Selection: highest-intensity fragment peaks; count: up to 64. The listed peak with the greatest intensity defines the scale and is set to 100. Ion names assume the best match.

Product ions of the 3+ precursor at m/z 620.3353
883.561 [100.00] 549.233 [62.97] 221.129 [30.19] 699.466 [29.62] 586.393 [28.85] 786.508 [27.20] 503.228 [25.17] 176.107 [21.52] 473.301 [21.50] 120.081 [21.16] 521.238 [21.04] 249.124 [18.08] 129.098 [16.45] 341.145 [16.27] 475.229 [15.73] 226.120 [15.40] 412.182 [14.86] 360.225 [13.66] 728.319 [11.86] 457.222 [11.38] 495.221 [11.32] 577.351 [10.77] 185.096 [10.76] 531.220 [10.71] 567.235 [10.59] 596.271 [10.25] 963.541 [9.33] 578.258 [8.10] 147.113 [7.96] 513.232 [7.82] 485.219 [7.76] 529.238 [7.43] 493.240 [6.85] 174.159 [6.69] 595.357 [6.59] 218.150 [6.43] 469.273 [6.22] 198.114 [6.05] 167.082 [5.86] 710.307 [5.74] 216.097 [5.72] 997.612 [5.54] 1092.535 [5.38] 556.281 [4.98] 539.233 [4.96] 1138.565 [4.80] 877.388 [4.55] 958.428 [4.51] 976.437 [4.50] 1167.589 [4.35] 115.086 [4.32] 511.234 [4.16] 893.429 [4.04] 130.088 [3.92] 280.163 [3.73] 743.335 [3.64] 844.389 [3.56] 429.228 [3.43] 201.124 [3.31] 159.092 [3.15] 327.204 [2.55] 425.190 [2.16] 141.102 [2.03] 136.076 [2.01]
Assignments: [(147.113, "y1 +K"), (218.150, "y2 +A"), (360.225, "y4 +AA"), (586.393, "y6 +IL"), (786.508, "y8 +SL"), (883.561, "y9 +P"), (997.612, "y10 +N"), (249.124, "b2 +FT"), (976.437, "b9"), (130.088, "y1-NH3"), (201.124, "y2-NH3"), (743.335, "b7-H2O"), (844.389, "b8-H2O"), (958.428, "b9-H2O"), (221.129, "a2"), (216.097, "TN internal"), (226.120, "PQ internal"), (327.204, "LAAA internal"), (341.145, "PQD internal"), (412.182, "PQDA internal"), (513.232, "PQDAT internal"), (120.081, "imm(F)")]
Peptide: FTPQDATTNPSLILAAAK (almost certain)
Molecular formula: C83H135N21O27 | Calculated mass: 1857.9836 Da | Bond coverage: 8 of 17 | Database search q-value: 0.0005 | Precursor neutral mass: 1857.984 Da | Order not fixed by the main ion series: F1-T2, P3-T8, S11-L12

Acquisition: Cleavage enzyme: trypsin.